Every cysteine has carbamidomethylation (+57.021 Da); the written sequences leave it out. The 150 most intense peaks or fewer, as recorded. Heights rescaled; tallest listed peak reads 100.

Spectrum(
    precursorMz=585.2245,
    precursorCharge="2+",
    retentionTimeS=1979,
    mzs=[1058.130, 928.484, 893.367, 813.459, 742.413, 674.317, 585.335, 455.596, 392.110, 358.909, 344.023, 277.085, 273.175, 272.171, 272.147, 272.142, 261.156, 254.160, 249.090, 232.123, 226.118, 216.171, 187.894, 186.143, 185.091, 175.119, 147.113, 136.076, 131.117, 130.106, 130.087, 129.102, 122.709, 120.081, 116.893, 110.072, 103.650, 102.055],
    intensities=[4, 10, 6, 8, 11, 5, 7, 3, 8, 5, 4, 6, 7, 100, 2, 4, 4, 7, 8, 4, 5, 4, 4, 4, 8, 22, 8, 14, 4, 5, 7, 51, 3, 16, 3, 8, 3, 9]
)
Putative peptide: M[+15.9949]EDFEDDPR (99%)
Modifications: oxidation on M1; Molecular formula: C47H68N12O21S; Calculated mass: 1168.4343 Da; Error: +0.2 ppm; Bonds covered: 4 of 8; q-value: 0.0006; Source protein: WD repeat-containing protein 13 (WDR13, Q9H1Z4); Location: 93-101; Protein's organism: Homo sapiens; Observed mass: 1168.434 Da; Stretches of unproven order: M1-E2, F4-D7
Marked peaks: 102.055 [imm(E)], 120.081 [imm(F)], 175.119 [y1], 249.090 [a2], 254.160 [y2-H2O], 272.171 [y2], 273.175 [y2 isotope], 277.085 [b2], 392.110 [b3], 893.367 [y7]

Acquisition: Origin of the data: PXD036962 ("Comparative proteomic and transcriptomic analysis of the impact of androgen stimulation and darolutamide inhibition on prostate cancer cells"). The sample analysed here came from Homo sapiens. Recorded for this sample: strain: VCaP; material: prostate cancer cell line. The digesting enzyme was trypsin. The mass spectrometer used was Q Exactive Plus, with HCD as the fragmentation method.